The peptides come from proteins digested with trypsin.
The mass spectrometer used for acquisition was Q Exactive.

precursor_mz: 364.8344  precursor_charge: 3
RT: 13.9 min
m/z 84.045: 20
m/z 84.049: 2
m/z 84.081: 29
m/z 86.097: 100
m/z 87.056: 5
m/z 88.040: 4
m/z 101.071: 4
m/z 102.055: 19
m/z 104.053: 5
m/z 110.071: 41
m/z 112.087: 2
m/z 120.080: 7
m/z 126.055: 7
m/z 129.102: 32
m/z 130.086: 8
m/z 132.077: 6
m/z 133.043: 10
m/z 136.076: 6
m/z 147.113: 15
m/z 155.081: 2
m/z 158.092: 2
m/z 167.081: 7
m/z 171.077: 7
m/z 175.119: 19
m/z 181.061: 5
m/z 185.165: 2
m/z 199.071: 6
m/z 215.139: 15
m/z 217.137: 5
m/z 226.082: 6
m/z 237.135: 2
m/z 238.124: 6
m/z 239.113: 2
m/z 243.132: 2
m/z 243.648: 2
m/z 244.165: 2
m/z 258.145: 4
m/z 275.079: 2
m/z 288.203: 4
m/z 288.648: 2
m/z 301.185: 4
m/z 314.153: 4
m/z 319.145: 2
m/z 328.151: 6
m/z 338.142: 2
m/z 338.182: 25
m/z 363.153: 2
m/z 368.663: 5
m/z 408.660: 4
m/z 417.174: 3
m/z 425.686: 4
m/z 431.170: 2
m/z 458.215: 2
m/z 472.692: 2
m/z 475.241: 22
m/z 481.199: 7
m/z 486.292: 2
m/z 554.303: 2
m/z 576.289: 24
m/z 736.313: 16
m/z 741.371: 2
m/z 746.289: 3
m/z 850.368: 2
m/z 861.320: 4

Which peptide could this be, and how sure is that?
LENC(cam)THYR
Reliability: very high, 99%

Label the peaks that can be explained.
Imm-E-H2O: 84.05
Imm-L/I: 86.10
Imm-N: 87.06
Imm-E: 102.06
Imm-H: 110.07
Imm-R-NH3: 112.09
Imm-C(cam): 133.04
Imm-Y: 136.08
y(1)-NH3: 158.09
y(1): 175.12
a(2): 215.14
y(3)++: 238.12
internal TH: 239.11
b(2): 243.13
internal NC(cam): 275.08
y(4)++: 288.65
y(2): 338.18
y(5)++: 368.66
y(6)-NH3++: 417.17
y(6)++: 425.69
y(3)-NH3: 458.22
y(3): 475.24
y(7)-H2O++: 481.20
y(4): 576.29
y(5): 736.31
y(6): 850.37

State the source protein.
Anoctamin (MEDL_52992, A0A8S3U3Q4), residues 445 to 452.

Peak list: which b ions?
b2.

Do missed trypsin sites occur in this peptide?
None were missed.